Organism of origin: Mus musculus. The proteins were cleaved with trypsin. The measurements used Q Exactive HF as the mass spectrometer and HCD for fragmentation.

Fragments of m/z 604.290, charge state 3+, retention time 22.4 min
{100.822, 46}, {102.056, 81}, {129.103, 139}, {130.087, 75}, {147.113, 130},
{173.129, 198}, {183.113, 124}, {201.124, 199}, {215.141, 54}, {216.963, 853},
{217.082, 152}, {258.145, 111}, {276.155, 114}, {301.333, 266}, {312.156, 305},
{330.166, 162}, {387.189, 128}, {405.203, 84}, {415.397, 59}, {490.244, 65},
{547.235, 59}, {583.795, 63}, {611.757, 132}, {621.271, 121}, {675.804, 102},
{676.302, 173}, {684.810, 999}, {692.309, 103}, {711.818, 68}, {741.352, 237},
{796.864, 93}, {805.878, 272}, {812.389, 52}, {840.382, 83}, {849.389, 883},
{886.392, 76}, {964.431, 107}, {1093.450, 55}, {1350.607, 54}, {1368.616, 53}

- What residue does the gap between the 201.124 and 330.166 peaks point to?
  A gap of 129.042 fits glutamate (E), residue mass 129.043.

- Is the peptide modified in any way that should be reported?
  None.

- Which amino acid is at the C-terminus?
  The residue is lysine (K).

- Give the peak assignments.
  y12++	684.810
y15++	849.389
b3-H2O	312.156
y14++	805.878
y13++	741.352
b2	201.124
a2	173.129
y12-NH3++	676.302
b3	330.166
int SE	217.082
y1-H2O	129.103
y1	147.113
y3-H2O	387.189
b2-H2O	183.113
y5	621.271
y2	276.155
y2-H2O	258.145
y6	692.309
y12-H2O++	675.804
y14-H2O++	796.864
y3	405.203
y15-H2O++	840.382
E immonium	102.056
y8	886.392
y1-NH3	130.087
y12-H2O	1350.607
y12	1368.616

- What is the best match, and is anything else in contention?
    ISEIPNRDGHATDEEK 0.99

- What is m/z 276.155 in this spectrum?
  m/z 276.155 is assigned as y2, that is, the last 2 residues (EK), charge 1+.

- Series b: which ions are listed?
  b2 and b3.

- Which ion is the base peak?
  m/z 684.810 is y12++: the last 12 residues (PNRDGHATDEEK), charge 2+.

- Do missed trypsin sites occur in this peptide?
  1 missed, following R7.